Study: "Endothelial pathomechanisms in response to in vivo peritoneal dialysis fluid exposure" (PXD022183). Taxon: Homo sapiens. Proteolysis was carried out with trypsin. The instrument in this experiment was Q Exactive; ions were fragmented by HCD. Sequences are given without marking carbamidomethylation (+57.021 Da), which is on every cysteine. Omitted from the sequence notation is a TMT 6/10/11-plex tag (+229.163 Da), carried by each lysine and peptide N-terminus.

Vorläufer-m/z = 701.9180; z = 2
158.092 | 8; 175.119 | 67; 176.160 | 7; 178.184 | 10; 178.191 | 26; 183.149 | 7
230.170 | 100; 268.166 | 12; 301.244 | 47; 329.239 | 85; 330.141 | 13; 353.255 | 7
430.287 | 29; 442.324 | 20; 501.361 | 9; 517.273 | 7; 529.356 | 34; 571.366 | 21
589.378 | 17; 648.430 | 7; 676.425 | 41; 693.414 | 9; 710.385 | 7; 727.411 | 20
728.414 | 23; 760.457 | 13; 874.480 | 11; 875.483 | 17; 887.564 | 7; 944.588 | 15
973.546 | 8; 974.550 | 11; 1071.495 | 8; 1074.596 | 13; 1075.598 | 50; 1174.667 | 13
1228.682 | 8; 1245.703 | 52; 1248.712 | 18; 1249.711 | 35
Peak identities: 175.119 y1 +R; 517.273 y5; 727.411 y7 +PI; 874.480 y8 +F; 973.546 y9 +V; 1074.596 y10 +T; 329.239 b1 +V; 430.287 b2 +T; 529.356 b3 +V; 676.425 b4 +F; 158.092 y1-NH3; 330.141 y3-NH3; 710.385 y7-NH3; 301.244 a1; 501.361 a3; 648.430 a4; 268.166 internal PIG; 230.170 whole tag
Candidate sequences: {"VTVFPIGIGDR": "very high"}
Mods: only the fixed ones
Chemical formula: C62[13C]4H108N15[15N]O17
Cleavages seen: 6 of 10
Source protein: von Willebrand factor (VWF, P04275)
Location: 1820-1830
Organism: Homo sapiens
Observed mass: 1401.821 Da
Residues the ladder does not order: P5-I6, G7-D10